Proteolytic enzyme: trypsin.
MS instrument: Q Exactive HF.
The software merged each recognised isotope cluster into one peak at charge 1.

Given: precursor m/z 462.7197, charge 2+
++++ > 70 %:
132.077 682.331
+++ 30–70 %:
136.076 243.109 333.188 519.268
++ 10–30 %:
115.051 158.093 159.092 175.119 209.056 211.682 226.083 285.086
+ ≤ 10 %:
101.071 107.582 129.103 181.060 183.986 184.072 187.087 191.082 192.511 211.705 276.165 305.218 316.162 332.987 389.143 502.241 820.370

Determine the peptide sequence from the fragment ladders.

A neutral mass of 923.425 Da follows from the precursor at m/z 462.7197 with charge 2+.

From a start of water plus a proton (19.018), the y ions read from the C-terminal end:
y1 175.119: +156.101 = R
y2 276.165: +101.046 = T
y3 333.188: +57.023 = G
y4 519.268: +186.080 = W
y5 682.331: +163.063 = Y
Step from the final y ion to the whole peptide (MH+): 242.10 = a gap that fits N + Q (order open)

What the steps support is [242.10]YWGTR; they leave the rest open.

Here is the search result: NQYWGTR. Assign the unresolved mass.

Gap 242.10 -> NQ (242.102)
Peptide mass: 923.425 Da (calculated).

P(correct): 99%
Peak identities: imm Q = 101.071; imm Y = 136.076; y1-NH3 = 158.093; imm W = 159.092; y1 = 175.119; b2-NH3 = 226.083; b2 = 243.109; y2 = 276.165; y3-NH3 = 316.162; y3 = 333.188; b3-NH3 = 389.143; y4-NH3 = 502.241; y4 = 519.268; y5 = 682.331